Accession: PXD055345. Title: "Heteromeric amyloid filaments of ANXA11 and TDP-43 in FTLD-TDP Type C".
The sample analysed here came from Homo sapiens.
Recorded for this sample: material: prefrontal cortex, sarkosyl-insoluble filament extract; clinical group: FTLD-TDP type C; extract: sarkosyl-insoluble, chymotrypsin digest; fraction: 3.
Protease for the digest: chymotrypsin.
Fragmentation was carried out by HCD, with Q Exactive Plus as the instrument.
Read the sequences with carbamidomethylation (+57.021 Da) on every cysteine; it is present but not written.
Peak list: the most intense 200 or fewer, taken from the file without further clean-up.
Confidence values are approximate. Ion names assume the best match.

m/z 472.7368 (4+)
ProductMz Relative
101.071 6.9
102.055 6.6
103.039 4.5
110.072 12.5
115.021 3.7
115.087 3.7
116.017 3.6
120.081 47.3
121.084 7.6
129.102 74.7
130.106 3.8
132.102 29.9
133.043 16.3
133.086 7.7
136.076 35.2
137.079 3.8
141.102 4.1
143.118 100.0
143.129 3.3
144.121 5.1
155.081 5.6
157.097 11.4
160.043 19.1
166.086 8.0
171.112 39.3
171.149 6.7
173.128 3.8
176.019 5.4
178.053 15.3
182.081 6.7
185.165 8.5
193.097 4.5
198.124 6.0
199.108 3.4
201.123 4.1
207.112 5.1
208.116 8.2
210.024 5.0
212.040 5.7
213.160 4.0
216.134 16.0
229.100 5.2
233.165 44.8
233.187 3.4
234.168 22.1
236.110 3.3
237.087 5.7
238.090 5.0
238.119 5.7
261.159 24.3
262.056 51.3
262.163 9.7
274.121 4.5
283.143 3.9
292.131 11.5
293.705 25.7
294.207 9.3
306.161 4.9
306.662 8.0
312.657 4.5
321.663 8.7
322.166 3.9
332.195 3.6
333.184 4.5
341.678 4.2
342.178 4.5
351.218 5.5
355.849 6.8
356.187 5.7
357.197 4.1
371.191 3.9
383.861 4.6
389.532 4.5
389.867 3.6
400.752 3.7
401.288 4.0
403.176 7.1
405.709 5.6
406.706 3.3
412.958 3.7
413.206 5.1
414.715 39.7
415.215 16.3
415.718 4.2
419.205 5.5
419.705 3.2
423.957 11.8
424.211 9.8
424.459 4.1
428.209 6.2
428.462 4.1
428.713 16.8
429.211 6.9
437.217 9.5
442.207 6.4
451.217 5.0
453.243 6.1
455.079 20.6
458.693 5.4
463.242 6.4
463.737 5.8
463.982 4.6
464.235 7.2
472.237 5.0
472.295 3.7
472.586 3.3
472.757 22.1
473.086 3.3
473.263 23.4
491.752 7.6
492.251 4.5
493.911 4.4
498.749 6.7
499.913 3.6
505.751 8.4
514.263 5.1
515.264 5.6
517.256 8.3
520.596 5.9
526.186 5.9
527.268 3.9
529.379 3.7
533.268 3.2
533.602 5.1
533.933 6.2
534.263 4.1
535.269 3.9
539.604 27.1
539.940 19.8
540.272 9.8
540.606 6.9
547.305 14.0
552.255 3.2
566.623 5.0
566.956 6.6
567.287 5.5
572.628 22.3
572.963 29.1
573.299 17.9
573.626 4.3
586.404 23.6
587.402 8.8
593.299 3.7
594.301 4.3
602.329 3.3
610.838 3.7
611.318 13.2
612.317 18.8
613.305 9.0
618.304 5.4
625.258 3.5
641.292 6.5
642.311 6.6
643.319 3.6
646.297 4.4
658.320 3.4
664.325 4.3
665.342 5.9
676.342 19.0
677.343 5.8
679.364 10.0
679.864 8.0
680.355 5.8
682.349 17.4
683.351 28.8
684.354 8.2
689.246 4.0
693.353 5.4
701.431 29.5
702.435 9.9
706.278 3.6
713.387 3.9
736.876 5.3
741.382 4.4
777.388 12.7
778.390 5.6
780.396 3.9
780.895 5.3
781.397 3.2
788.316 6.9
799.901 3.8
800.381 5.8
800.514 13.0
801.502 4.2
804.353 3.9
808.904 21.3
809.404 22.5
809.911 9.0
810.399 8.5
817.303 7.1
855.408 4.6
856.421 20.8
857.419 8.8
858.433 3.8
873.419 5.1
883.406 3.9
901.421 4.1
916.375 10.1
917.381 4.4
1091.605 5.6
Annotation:
* 132.102 = y1 +L
* 292.131 = y2 +C
* 547.305 = y4 +RV
* 676.342 = y5 +E
* 777.388 = y6 +T
* 216.134 = b2 +SK
* 693.353 = b6
* 856.421 = b7 +Y
* 428.713 = b7++
* 505.751 = b9++ +PG
* 371.191 = b10+++ +T
* 499.913 = b13+++ +TER
* 274.121 = y2-H2O
* 198.124 = b2-H2O
* 199.108 = b2-NH3
* 102.055 = immonium E
* 120.081 = immonium F
* 133.043 = immonium C(cam)
* 136.076 = immonium Y
* 121.084 = immonium F isotope
* 137.079 = immonium Y isotope
* 429.211 = b7++ isotope
* 677.343 = y5 isotope
* 778.390 = y6 isotope
* 857.419 = b7 isotope
Proposed peptide: SKSKDFYPGTTERVCL [confident]
Mods: only the fixed ones | Formula: C82H130N22O27S | Calculated monoisotopic mass: 1886.9196 Da | Precursor error: -0.8 ppm | Intensity explained: 16% | Bonds covered: 10 of 15 | Neutral mass: 1886.918 Da | Order not shown by the fragments: S1-K2, S3-F6, P8-G9